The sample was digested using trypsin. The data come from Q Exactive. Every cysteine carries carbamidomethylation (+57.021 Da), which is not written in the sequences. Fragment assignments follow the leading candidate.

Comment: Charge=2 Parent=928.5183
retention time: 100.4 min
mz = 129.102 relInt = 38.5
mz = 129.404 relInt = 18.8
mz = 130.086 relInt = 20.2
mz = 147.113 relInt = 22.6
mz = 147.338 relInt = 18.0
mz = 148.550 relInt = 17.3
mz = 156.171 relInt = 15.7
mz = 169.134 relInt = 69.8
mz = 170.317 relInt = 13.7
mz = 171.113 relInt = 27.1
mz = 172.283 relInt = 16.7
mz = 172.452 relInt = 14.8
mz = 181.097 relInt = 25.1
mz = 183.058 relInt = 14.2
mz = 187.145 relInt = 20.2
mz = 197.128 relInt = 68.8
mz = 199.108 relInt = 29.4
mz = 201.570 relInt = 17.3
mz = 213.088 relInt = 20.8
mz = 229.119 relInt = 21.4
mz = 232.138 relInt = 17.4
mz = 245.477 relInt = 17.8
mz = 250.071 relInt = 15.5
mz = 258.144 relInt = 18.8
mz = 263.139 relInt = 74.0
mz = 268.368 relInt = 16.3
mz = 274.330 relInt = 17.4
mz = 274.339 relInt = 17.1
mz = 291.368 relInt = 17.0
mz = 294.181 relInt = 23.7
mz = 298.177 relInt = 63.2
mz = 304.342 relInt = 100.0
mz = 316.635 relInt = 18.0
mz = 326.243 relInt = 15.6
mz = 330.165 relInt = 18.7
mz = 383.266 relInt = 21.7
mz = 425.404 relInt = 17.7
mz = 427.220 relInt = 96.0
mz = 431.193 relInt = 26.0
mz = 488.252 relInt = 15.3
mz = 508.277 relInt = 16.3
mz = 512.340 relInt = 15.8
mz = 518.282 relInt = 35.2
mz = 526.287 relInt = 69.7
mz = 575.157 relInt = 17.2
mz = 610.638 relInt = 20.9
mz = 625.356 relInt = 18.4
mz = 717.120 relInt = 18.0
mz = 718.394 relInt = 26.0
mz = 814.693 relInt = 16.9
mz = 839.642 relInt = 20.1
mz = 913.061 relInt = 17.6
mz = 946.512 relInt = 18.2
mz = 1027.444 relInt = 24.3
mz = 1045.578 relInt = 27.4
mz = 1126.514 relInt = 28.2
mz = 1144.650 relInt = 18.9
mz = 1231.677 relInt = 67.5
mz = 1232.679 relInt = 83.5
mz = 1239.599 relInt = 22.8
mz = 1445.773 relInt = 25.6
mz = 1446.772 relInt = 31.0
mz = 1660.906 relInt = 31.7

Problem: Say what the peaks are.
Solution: 129.102 y1-H2O; 130.086 y1-NH3; 147.113 y1; 169.134 a2; 197.128 b2; 258.144 y2-H2O; 298.177 b3; 330.165 TID internal; 427.220 PTID internal; 508.277 b5-H2O; 518.282 y4; 526.287 b5; 625.356 b6; 718.394 y6; 946.512 y8; 1045.578 y9; 1144.650 y10; 1231.677 y11; 1232.679 y11+i; 1445.773 y13; 1446.772 y13+i

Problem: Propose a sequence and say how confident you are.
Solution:
1. VPTIDVSVVDLTVELEK, 99%

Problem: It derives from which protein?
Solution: Glyceraldehyde-3-phosphate dehydrogenase, chloroplastic (GAPC1, A0A1Q9DI01, Symbiodinium microadriaticum), residues 549 to 565 (not unique: other genes encoding it, 4).

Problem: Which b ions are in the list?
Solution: b2, b3, b5 and b6.

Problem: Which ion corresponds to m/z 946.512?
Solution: The peak at m/z 946.512 is y8: the last 8 residues (DLTVELEK), charge 1+.

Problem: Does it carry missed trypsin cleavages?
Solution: None present.